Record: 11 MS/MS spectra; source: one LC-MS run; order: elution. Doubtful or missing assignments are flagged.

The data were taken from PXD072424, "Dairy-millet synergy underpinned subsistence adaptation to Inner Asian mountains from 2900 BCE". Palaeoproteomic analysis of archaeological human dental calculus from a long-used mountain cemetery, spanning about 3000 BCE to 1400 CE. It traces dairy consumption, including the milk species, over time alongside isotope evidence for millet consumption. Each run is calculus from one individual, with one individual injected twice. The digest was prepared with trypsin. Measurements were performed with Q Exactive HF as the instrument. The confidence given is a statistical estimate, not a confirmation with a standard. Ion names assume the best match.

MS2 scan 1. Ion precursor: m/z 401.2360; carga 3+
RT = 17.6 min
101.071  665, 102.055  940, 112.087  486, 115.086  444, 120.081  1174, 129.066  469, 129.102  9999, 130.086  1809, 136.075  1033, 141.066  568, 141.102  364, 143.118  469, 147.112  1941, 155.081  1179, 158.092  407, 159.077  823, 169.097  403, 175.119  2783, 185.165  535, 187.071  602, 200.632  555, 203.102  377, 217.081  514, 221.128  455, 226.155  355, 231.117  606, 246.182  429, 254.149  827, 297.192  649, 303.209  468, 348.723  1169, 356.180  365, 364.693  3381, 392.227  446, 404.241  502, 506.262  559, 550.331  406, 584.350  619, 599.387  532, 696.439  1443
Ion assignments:
147.112: y_1 +K
246.182: y_2 +V
200.632: y_4 2+ +PG
599.387: y_6 +AK
696.439: y_7 +P
348.723: y_7 2+
506.262: b_4
129.102: y_1-H2O
130.086: y_1-NH3
404.241: y_8-H2O 2+
254.149: int. PGV
297.192: int. PAK
550.331: int. PAKPGV
102.055: Imm-E
120.081: Imm-F
Best hit: KFTEPAKPGVK (prob. 99%)
PTMs: none
Error: -0.4 ppm

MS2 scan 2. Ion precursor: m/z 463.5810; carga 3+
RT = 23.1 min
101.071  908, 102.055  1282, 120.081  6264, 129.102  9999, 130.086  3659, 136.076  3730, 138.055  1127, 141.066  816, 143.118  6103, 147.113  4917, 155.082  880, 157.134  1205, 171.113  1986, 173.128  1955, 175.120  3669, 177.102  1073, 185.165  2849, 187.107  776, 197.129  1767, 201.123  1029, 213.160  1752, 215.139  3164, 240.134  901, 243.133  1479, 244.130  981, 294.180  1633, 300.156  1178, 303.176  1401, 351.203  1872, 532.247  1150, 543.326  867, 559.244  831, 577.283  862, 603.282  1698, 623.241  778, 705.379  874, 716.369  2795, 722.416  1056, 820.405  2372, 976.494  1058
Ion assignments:
147.113: y_1 +K
577.283: y_5
705.379: y_6 +K
820.405: y_7 +N[Deamidated]
976.494: y_9 +GV
171.113: b_2 +AV
129.102: y_1-H2O
130.086: y_1-NH3
143.118: a_2
300.156: int. LEG
102.055: Imm-E
Best hit: AVLEGVN[Deamidated]KETAEK (prob. 99%)
PTMs: deamidation on N7
Error: +1.2 ppm

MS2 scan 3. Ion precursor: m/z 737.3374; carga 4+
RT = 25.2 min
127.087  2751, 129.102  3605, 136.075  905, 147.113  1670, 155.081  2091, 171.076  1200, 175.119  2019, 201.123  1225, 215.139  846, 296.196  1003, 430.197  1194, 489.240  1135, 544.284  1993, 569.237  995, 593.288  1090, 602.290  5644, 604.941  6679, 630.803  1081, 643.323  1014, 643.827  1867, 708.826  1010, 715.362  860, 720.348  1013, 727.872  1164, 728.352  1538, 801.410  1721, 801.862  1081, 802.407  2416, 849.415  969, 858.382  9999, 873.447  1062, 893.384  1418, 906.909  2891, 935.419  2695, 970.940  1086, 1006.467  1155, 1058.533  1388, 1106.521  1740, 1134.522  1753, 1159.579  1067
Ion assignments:
175.119: y_1 +R
489.240: y_5
430.197: y_9 2+
708.826: y_15 2+
801.862: y_17 2+ +GE
858.382: y_18 2+ +P[Oxidation]
906.909: y_19 2+ +P
604.941: y_19 3+
935.419: y_20 2+ +G
970.940: y_21 2+ +A
155.081: b_2 +GP
569.237: b_6
893.384: b_10
1006.467: b_11 +L
1134.522: b_13 +AG
127.087: a_2
171.076: int. P[Oxidation]G
Best hit: GPP[Oxidation]GPM[Oxidation]GPP[Oxidation]GLAGPP[Oxidation]GESGREGAP[Oxidation]GAEGSP[Oxidation]GR (prob. 15%); else GP[Oxidation]P[Oxidation]GPMGPP[Oxidation]GLAGPP[Oxidation]GESGREGAP[Oxidation]GAEGSP[Oxidation]GR (prob. 10%); else GPP[Oxidation]GP[Oxidation]MGPP[Oxidation]GLAGPP[Oxidation]GESGREGAP[Oxidation]GAEGSP[Oxidation]GR (prob. 10%); else anything else (prob. 65%)

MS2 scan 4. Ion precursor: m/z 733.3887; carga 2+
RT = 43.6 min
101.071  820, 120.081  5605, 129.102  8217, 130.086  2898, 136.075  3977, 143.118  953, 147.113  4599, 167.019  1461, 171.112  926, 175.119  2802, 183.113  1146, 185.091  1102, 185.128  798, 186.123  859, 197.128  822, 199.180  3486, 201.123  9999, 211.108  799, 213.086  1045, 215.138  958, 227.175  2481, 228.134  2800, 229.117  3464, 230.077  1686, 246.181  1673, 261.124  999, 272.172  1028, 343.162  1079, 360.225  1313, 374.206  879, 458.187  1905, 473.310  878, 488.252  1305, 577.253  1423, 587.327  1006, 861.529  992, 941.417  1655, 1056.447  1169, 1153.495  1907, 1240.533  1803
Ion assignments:
147.113: y_1 +K
246.181: y_2 +V
360.225: y_3 +N
473.310: y_4 +L
343.162: b_3 +QN[Deamidated]V
458.187: b_4 +D
129.102: y_1-H2O
130.086: y_1-NH3
101.071: a_1
Best hit: QN[Deamidated]VDHQ[Deamidated]RLLNVK (prob. 45%); else Q[Deamidated]NVDHQ[Deamidated]RLLNVK (prob. 30%); else QVN[Deamidated]DHQ[Deamidated]RLLNVK (prob. 10%); else QN[Deamidated]VDHQRLLNVK via the M+1 peak (prob. 5%)

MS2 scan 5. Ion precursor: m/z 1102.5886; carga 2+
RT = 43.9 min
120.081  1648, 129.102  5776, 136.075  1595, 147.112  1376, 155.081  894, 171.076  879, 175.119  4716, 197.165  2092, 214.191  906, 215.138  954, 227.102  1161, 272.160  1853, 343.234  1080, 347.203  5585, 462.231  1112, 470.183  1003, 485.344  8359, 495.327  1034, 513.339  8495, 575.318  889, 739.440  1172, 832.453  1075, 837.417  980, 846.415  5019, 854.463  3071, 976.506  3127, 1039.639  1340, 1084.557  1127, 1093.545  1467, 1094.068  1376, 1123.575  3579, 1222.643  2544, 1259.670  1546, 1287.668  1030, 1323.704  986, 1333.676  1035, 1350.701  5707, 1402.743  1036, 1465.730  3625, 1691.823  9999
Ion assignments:
175.119: y_1 +R
347.203: y_3 +TA
462.231: y_4 +D
575.318: y_5 +L
832.453: y_8 +GTV
976.506: y_10 +GS
1123.575: y_11 +F
1691.823: y_16
846.415: y_16 2+
343.234: b_3 +KIT
513.339: b_5 +GL
837.417: y_16-H2O 2+
495.327: b_5-H2O
214.191: a_2
485.344: a_5
1094.068: precursor-NH3 2+
215.138: int. IT
272.160: int. ITG
120.081: Imm-F
Best hit: KITGLPDN[Deamidated]QIFGSGTVLDTAR (prob. 55%); else KITGLPDNQ[Deamidated]IFGSGTVLDTAR (prob. 30%); else anything else (prob. 15%)

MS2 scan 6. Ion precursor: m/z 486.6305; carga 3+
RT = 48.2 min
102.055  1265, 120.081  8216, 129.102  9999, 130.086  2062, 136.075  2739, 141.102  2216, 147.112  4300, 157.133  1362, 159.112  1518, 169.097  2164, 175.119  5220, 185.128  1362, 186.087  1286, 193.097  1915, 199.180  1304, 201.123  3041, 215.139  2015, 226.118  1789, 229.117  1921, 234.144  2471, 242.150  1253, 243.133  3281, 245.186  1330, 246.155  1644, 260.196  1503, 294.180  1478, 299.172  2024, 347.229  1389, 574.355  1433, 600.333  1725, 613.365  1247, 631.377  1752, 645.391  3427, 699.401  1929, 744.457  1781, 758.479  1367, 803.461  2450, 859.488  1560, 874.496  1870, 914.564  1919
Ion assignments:
147.112: y_1 +K
234.144: y_2 +S
347.229: y_3 +L
574.355: y_5 +NL
645.391: y_6 +A
758.479: y_7 +I
914.564: y_9 +GV
600.333: b_6
699.401: b_7 +V
129.102: y_1-H2O
130.086: y_1-NH3
169.097: b_2-H2O
159.112: a_2
299.172: int. IAN
Best hit: VSDKLGVIANLLSK via the M+1 peak (prob. 99%)
PTMs: none

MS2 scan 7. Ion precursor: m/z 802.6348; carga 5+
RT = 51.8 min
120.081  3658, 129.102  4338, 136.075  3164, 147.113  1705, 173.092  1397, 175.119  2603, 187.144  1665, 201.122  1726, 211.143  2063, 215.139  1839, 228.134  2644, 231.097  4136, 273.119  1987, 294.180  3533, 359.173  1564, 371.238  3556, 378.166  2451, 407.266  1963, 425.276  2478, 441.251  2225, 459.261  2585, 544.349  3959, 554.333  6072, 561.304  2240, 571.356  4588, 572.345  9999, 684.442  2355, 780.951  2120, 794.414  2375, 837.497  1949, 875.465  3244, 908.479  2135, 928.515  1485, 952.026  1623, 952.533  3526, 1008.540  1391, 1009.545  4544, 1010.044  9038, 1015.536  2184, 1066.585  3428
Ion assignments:
175.119: y_1 +R
371.238: y_3 +PV
571.356: y_5 +SI
684.442: y_6 +L
875.465: y_24 3+
554.333: y_5-NH3
120.081: Imm-F
Best hit: TTLDAIKPEDNGKIVIGFRPESLDVIAAEDDLSIPVR via the M+2 peak (prob. 45%); else TTLDAIKPEDN[Deamidated]GKIVIGFRPESLDVIAAEDDLSIPVR via the M+1 peak (prob. 15%); else anything else (prob. 40%)

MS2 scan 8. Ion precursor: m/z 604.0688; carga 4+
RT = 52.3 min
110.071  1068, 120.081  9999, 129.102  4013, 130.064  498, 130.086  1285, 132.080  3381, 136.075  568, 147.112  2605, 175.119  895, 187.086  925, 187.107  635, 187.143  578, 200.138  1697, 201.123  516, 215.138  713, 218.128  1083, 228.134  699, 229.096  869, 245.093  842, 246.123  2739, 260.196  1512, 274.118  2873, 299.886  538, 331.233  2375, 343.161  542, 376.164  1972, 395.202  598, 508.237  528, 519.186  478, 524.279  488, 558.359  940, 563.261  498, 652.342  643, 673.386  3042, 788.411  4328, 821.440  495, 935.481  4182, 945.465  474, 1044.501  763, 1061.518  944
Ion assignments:
175.119: y_1 +R
524.279: y_4 +YSV
652.342: y_5 +Q
395.202: y_6 2+ +H
1061.518: b_18-H2O 2+
110.071: Imm-H
120.081: Imm-F
136.075: Imm-Y
Best hit: TKLEEHLEGIVN[Deamidated]IFHQYSVR (prob. 40%); else TKLEEHLEGIVNIFHQYSVR via the M+1 peak (prob. 10%); else anything else (prob. 50%)

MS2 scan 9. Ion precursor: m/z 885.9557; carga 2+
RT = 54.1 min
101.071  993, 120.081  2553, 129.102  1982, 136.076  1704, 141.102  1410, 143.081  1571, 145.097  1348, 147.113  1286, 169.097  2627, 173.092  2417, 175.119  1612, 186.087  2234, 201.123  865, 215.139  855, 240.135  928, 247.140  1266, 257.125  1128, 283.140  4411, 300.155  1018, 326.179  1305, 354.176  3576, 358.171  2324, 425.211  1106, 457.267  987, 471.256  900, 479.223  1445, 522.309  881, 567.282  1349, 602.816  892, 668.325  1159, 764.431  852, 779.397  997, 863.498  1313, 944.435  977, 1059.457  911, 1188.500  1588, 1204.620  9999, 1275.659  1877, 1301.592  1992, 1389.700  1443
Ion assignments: none made
Best hit: unknown

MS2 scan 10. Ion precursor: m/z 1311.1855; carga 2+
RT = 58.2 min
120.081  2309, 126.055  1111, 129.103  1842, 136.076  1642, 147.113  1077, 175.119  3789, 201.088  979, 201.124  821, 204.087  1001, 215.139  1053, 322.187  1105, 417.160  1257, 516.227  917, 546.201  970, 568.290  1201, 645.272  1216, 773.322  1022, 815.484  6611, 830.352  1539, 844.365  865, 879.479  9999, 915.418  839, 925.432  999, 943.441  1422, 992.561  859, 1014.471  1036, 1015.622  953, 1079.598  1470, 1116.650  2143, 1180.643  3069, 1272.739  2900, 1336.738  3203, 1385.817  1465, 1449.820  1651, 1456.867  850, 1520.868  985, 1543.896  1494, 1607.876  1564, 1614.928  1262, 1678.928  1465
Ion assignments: none made
Best hit: no confident match

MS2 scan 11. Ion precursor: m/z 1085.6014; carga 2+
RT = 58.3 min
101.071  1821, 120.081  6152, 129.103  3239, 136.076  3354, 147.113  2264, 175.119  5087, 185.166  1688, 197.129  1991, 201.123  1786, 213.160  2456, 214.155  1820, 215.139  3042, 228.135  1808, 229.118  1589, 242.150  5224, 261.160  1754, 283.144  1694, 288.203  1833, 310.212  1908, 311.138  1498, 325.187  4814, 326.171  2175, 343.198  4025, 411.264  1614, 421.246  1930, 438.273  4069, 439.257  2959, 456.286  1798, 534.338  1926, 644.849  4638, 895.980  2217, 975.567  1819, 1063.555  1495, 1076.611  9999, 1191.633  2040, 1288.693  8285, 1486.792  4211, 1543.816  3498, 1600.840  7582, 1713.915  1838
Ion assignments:
175.119: y_1 +R
288.203: y_2 +L
534.338: y_4 +FV
975.567: y_9
1076.611: y_10 +T
1191.633: y_11 +N[Deamidated]
1288.693: y_12 +P
644.849: y_12 2+
1486.792: y_14 +PT
1543.816: y_15 +G
1600.840: y_16 +G
1713.915: y_17 +L
242.150: b_2 +QL
343.198: b_3 +T
456.286: b_4 +L
325.187: b_3-H2O
326.171: b_3-NH3
438.273: b_4-H2O
439.257: b_4-NH3
101.071: a_1
214.155: a_2
185.166: int. VL-CO
197.129: int. LT-H2O
213.160: int. VL
215.139: int. LT
228.135: int. LGG
120.081: Imm-F
Best hit: QLTLLGGPTPN[Deamidated]TGAALEFVLR via the M+1 peak (prob. 90%)
PTMs: deamidation on N11